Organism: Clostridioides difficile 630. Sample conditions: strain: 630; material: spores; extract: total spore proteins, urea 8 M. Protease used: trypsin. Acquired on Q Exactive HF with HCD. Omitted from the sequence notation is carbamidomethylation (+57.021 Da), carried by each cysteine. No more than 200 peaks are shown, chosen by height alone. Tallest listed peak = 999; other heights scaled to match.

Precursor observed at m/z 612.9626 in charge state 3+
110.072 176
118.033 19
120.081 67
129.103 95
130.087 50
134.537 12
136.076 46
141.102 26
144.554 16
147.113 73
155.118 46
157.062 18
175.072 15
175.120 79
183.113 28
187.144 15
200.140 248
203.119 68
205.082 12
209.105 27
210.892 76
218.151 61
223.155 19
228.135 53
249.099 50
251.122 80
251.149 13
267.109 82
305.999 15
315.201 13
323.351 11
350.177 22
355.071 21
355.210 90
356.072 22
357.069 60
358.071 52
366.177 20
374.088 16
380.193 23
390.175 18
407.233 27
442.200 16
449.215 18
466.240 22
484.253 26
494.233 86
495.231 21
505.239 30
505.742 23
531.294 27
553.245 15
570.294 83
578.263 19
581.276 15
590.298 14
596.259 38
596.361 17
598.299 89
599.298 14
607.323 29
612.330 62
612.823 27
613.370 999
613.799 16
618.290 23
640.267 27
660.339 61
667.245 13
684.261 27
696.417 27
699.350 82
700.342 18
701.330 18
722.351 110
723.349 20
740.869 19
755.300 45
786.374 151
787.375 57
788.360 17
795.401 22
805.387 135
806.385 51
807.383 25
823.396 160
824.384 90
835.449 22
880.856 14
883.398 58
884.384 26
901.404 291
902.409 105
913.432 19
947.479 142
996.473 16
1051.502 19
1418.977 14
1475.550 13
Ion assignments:
* 147.113 = y1 +K
* 218.151 = y2 +A
* 355.210 = y3 +H
* 484.253 = y4 +E
* 598.299 = y5 +N
* 699.350 = y6 +T
* 350.177 = y6^2
* 786.374 = y7 +S
* 901.404 = y8 +D
* 740.869 = y13^2
* 805.387 = y14^2 +E
* 228.135 = b2 +NI
* 494.233 = b4 +EH
* 607.323 = b5 +L
* 722.351 = b6 +D
* 823.396 = b7 +T
* 1051.502 = b9 +ID
* 129.103 = y1-H2O
* 130.087 = y1-NH3
* 466.240 = y4-H2O
* 581.276 = y5-NH3
* 883.398 = y8-H2O
* 884.384 = y8-NH3
* 442.200 = y8-H2O^2
* 996.473 = y9-H2O
* 590.298 = b5-NH3
* 200.140 = a2
* 795.401 = a7
* 209.105 = internal HA
* 249.099 = internal EH-H2O
* 267.109 = internal EH
* 366.177 = internal HLD
* 380.193 = internal IEH
* 110.072 = immonium H
* 599.298 = y5 isotope
* 723.349 = b6 isotope
* 787.375 = y7 isotope
* 902.409 = y8 isotope
Best match: NIEHLDTIDSTNEHAK [0.99]
Modifications: none
Elemental formula: C76H121N23O30
Calculated mass: 1835.8650 Da
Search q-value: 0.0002